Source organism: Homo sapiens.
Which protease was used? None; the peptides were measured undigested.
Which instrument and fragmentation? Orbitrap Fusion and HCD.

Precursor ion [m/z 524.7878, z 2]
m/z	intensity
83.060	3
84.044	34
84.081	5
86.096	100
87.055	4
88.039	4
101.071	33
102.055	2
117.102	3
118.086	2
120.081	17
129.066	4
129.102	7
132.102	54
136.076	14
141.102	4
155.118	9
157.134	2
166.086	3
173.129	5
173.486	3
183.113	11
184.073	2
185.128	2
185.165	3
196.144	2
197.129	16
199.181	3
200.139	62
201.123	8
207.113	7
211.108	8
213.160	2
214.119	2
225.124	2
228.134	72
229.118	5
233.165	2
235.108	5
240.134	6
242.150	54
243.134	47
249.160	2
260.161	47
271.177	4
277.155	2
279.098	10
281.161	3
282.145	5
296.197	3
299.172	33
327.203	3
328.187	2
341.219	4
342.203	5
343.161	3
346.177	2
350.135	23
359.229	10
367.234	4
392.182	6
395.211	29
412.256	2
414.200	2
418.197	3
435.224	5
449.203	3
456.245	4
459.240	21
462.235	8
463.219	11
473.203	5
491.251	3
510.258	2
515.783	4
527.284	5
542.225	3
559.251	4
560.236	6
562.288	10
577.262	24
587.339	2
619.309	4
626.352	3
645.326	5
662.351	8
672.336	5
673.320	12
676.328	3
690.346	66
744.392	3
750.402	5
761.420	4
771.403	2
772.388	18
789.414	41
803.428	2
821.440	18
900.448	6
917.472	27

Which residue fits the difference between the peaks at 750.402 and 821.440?
The peaks are 71.038 apart, matching alanine (A) with residue mass 71.037.

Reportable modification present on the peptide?
The answer is no.

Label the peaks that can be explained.
- 132.102: y1
- 260.161: y2
- 359.229: y3
- 587.339: y5
- 750.402: y6
- 821.440: y7
- 228.134: b2
- 299.172: b3
- 462.235: b4
- 577.262: b5
- 690.346: b6
- 789.414: b7
- 917.472: b8
- 242.150: y2-H2O
- 243.134: y2-NH3
- 341.219: y3-H2O
- 342.203: y3-NH3
- 803.428: y7-H2O
- 211.108: b2-NH3
- 281.161: b3-H2O
- 282.145: b3-NH3
- 559.251: b5-H2O
- 560.236: b5-NH3
- 672.336: b6-H2O
- 673.320: b6-NH3
- 771.403: b7-H2O
- 772.388: b7-NH3
- 900.448: b8-NH3
- 87.055: a1
- 200.139: a2
- 271.177: a3
- 662.351: a6
- 761.420: a7
- 515.783: precursor-H2O²⁺
- 157.134: int LA-CO
- 185.128: int LA
- 185.165: int IV-CO
- 201.123: int DI-CO
- 207.113: int AY-CO
- 213.160: int IV
- 229.118: int DI
- 235.108: int AY
- 279.098: int YD
- 328.187: int DIV
- 350.135: int AYD
- 392.182: int YDI
- 456.245: int DIVQ
- 463.219: int LAYD
- 491.251: int YDIV
- 84.044: imm(Q-NH3)
- 86.096: imm(L/I)
- 88.039: imm(D)
- 101.071: imm(Q)
- 136.076: imm(Y)

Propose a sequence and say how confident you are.
NLAYDIVQL
Posterior probability: 99%
Close rivals: none

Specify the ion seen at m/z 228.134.
Peak at m/z 228.134, assigned b2: the first 2 residues (NL), charge 1+.

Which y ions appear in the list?
y1, y2, y3, y5, y6 and y7.

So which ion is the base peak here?
The ion imm(L/I) accounts for m/z 86.096: the immonium ion of leucine or isoleucine.